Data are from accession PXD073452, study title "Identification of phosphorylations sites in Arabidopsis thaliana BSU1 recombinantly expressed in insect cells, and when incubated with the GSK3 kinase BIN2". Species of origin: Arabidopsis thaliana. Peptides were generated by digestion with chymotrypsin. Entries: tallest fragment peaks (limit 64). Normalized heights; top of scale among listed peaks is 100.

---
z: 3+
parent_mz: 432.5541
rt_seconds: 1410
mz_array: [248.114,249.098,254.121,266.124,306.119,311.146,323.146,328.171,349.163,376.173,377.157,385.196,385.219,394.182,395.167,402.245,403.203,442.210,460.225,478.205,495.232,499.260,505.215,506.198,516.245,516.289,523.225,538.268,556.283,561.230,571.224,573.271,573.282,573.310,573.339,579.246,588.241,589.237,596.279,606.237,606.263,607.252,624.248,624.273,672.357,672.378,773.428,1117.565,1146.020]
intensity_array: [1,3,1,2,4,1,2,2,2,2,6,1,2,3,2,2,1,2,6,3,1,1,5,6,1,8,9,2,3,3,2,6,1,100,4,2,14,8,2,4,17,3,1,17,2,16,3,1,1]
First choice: QHGAETVGNRGGL
Confidence in the match: 0.99
Lower-ranked matches: nothing close
Chemical formula: C52H86N20O19
Calculated mass: 1294.6378 Da
Mass error: +2.0 ppm
Matched intensity: 77%
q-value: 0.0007
Neutral mass: 1294.640 Da
Residues the ladder does not order: Q1-H2, R10-L13
Peak annotations: b2-18 248.114, b2-17 249.098, b2 266.124, b3-17 306.119, b3 323.146, internal-GNR 328.171, b4-18 376.173, b4-17 377.157, internal-GNRG 385.196, y4-17 385.219, b4 394.182, internal-HGAE 395.167, y4 402.245, a5 495.232, y5-17 499.260, b5-18 505.215, b5-17 506.198, y5 516.289, b5 523.225, y6-17 556.283, y6 573.310, a6 596.279, b6-18 606.263, b6-17 607.252, b6 624.273, y7 672.378, y8 773.428